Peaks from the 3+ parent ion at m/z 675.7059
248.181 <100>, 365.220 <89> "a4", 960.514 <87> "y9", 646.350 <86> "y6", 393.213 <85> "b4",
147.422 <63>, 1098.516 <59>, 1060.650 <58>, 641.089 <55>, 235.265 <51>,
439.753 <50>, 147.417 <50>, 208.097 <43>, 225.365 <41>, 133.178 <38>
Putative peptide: (pyro)-QPALYSPLLVSNLATLADR, possible

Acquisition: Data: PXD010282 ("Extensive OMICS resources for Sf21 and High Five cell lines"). Organisms in this study: Spodoptera frugiperda and Trichoplusia ni. The sample was digested using trypsin. Note that fragments of known charge are reported as if singly charged.